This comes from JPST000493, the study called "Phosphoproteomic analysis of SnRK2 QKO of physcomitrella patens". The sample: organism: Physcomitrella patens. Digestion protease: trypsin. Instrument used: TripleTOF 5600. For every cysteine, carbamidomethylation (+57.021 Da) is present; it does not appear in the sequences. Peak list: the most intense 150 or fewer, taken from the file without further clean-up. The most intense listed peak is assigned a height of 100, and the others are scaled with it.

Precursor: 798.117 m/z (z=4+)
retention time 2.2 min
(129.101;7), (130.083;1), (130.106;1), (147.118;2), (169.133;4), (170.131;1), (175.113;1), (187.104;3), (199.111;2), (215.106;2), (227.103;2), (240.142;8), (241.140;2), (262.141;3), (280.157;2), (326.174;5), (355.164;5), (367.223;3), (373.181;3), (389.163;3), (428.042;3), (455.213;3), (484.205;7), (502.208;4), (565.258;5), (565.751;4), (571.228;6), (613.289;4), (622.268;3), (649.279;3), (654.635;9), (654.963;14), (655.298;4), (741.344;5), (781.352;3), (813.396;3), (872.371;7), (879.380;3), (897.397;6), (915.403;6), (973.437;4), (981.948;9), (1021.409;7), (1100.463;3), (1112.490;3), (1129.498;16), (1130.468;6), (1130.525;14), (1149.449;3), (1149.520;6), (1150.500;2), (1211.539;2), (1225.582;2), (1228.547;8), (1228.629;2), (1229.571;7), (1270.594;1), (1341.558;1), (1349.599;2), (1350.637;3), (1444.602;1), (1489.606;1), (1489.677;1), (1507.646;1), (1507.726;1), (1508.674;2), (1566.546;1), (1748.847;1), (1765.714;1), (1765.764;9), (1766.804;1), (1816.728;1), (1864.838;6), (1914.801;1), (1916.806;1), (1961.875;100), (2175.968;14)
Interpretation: EKPEQESSVDVPVEEGTTVKNEEEEEDK (prob. 90%)
Theoretical neutral mass: 3188.4368 Da; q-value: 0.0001; Order not shown by the fragments: E1-E6, G16-T17, T18-K20, N21-E23, D27-K28
Peaks accounted for: {"129.101": "y1-H2O", "130.106": "y1-H2O 13C", "227.103": "internal-PE", "262.141": "y2", "326.174": "internal-PVE", "355.164": "internal-PEQ", "455.213": "internal-PVEE", "484.205": "internal-PEQE", "502.208": "y4-H2O", "565.258": "b10 2+", "649.279": "y5", "654.635": "y17 3+", "741.344": "b6", "897.397": "b8-H2O", "915.403": "b8", "1021.409": "y8", "1112.490": "b10-NH3", "1129.498": "b10", "1211.539": "b11-NH3", "1228.547": "b11", "1349.599": "y11", "1489.677": "y13-H2O", "1507.646": "y13", "1765.764": "y15", "1864.838": "y16", "1961.875": "y17", "2175.968": "y19"}